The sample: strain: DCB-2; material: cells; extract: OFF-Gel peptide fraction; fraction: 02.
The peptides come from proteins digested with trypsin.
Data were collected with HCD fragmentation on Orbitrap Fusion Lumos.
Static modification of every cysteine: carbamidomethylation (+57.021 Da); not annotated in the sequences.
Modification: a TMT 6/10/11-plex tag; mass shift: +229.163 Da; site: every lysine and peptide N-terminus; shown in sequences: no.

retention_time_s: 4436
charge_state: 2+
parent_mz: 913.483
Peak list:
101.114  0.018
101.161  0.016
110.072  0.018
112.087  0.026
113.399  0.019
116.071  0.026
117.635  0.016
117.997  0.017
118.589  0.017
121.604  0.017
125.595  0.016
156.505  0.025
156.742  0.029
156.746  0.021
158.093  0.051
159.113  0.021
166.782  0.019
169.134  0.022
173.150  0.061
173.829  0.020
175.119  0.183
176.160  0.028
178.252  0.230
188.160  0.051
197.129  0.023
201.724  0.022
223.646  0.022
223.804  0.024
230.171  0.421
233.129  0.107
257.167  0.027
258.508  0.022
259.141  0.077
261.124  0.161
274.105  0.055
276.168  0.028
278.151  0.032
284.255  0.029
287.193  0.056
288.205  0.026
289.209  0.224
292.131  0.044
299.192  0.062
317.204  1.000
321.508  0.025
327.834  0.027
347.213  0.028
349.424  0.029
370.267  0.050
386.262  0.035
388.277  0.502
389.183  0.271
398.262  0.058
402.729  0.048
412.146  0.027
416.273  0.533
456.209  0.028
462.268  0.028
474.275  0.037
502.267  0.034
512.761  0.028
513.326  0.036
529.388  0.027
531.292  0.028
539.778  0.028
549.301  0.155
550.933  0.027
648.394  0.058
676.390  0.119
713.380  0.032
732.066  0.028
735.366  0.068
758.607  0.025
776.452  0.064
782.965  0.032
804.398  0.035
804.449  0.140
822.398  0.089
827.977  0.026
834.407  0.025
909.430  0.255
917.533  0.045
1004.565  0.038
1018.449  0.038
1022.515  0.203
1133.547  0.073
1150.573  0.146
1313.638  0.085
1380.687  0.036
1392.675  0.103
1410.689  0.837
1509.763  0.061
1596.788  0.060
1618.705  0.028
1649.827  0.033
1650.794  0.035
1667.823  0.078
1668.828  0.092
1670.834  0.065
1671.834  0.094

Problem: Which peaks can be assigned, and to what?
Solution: 175.119 y1+; 276.168 y2+; 462.268 y4+; 549.301 y5+; 735.366 y7+; 822.398 y8+; 909.430 y9+; 1022.515 y10+; 1150.573 y11+; 1313.638 y12+; 1410.689 y13+; 1509.763 y14+; 317.204 b1+; 416.273 b2+; 513.326 b3+; 676.390 b4+; 804.449 b5+; 917.533 b6+; 1004.565 b7+; 158.093 y1-NH3+; 259.141 y2-NH3+; 531.292 y5-H2O+; 1133.547 y11-NH3+; 1392.675 y13-H2O+; 398.262 b2-H2O+; 289.209 a1+; 388.277 a2+; 648.394 a4+; 776.452 a5+; 169.134 int. VP-CO; 197.129 int. VP; 233.129 int. PY-CO; 261.124 int. PY; 274.105 int. SGQ[+0.9840]; 292.131 int. YQ; 389.183 int. PYQ; 502.267 int. PYQL; 112.087 immonium R-NH3; 230.171 tag ion

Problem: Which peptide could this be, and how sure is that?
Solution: SVPYQLSSGQ[+0.9840]SSVTR
Match confidence: near certain

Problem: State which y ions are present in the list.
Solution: y1, y2, y4, y5, y7, y8, y9, y10, y11, y12, y13 and y14.

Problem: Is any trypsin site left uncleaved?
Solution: It has none.

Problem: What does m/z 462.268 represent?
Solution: That's y4+ at m/z 462.268, in other words the last 4 residues (SVTR), charge 1+.